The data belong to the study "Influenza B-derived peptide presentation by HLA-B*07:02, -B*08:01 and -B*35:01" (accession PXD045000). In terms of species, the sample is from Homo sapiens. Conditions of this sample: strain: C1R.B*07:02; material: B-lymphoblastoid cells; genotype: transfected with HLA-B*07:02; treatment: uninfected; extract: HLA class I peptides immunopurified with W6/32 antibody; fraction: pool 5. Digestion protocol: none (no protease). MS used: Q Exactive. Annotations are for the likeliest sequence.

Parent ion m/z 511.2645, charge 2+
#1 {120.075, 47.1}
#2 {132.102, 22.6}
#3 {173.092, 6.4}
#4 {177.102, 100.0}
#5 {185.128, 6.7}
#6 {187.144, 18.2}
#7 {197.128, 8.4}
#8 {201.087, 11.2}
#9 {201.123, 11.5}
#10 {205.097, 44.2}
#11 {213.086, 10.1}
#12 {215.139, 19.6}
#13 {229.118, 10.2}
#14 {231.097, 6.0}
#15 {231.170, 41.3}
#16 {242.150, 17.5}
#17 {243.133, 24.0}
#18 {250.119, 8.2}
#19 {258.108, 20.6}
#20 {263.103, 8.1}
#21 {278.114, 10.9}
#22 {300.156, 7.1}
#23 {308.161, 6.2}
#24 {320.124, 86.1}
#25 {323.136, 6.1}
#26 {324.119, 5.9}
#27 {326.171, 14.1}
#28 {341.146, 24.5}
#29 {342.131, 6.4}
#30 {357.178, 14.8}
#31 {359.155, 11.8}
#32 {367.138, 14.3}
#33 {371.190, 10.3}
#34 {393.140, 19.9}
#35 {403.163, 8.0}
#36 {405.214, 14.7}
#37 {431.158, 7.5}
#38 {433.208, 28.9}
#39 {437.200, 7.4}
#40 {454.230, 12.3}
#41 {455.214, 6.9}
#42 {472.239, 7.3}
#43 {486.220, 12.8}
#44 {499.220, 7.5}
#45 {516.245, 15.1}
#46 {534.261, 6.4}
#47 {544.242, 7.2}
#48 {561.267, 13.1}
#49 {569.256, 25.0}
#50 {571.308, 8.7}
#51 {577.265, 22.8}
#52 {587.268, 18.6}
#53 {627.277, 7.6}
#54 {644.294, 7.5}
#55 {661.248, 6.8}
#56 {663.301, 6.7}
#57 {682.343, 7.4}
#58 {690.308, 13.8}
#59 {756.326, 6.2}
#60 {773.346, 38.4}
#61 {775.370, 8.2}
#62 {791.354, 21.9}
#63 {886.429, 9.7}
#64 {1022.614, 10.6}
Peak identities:
177.102	a2
205.097	b2
231.170	y2
320.124	b3
341.146	int(QET-18)
357.178	int(DLQ)
359.155	int(QET)
371.190	int(LQE)
405.214	a4
433.208	b4
472.239	int(LQET)
486.220	int(DLQE)
544.242	b5-17
561.267	b5
571.308	y5-18
690.308	b6
773.346	b7-18
791.354	b7
886.429	b8-18
Top candidate: GFDLQETLV (confident)
PTMs: none | Formula: C46H72N10O16 | Error: +1.6 ppm | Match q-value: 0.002 | From protein: T-complex protein 1 subunit zeta (CCT6A, P40227) | Neutral mass: 1020.514 Da